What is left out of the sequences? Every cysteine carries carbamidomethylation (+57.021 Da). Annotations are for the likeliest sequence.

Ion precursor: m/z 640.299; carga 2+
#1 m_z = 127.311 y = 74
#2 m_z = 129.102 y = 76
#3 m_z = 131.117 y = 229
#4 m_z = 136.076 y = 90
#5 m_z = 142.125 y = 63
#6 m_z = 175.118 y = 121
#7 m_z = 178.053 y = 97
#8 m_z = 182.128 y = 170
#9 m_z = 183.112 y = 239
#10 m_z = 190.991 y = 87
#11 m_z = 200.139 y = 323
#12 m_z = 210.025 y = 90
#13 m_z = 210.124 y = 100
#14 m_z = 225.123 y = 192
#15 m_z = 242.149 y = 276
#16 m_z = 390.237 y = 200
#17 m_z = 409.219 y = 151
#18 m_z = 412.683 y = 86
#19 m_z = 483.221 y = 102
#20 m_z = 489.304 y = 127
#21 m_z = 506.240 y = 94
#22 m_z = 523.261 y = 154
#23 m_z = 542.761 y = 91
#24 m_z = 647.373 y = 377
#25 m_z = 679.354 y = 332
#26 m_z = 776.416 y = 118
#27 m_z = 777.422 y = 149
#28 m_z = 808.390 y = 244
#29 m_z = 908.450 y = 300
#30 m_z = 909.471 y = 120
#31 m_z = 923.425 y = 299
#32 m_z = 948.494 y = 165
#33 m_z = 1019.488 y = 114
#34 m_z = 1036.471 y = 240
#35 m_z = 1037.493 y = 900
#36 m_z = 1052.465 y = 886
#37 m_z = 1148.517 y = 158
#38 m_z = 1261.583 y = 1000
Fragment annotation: y1 175.118 | y3 409.219 | y4 523.261 | y5 679.354 | y6 808.390 | y7 923.425 | y8 1052.465 | y4-NH3 506.240 | b2-H2O 210.124 | a2 200.139
Possible sequences:
1. QVEDEK(fo)NSFR (prob. 0.90)
Calculated monoisotopic mass: 1278.5840 Da
Neutral mass: 1278.583 Da
Order not fixed by the main ion series: Q1-V2, S8-F9

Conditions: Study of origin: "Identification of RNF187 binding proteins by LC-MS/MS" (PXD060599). Species of origin: Homo sapiens. Experimental condition: strain: human spermatogonial stem cell line; material: cell lysate immunoprecipitate; treatment: GFP control (anti-Flag IP); genotype: GFP control plasmid; medium: DMEM/F-12 with 10% FBS; extract: anti-Flag immunoprecipitation, in-gel tryptic digest. Digested with trypsin. The mass spectrometer was Orbitrap Fusion Lumos. These are deconvoluted peaks, so an ion of higher charge, the precursor included, can appear at its 1+ m/z.